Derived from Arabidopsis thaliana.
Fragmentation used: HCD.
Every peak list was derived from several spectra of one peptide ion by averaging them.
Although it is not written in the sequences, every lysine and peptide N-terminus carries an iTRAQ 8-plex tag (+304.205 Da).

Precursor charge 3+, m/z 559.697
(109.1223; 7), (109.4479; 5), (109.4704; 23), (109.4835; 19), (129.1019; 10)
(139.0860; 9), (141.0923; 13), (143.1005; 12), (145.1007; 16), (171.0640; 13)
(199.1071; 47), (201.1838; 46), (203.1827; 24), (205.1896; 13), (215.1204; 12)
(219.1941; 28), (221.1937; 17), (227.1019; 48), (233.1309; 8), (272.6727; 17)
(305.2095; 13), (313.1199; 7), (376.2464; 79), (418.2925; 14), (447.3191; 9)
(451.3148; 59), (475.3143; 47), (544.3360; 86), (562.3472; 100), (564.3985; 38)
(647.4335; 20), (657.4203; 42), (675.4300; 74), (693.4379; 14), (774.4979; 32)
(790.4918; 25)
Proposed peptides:
- AVSLVLPQ(deam)LK 99%
Modified residues: deamidation on Q8
Share of listed intensity explained: 70%
Bonds covered: 9 of 9
Species: Arabidopsis thaliana
Order taken from the database: none
Fragment assignments: 562.3472 = b_3, 544.3360 = b_3-H2O, 376.2464 = b_1, 675.4300 = b_4, 451.3148 = y_1, 227.1019 = int PQ(deam), 199.1071 = int PQ(deam)-CO, 475.3143 = b_2, 657.4203 = b_4-H2O, 564.3985 = y_2, 774.4979 = b_5, 790.4918 = y_4, 647.4335 = a_4, 693.4379 = y_3, 305.2095 = whole tag, 447.3191 = a_2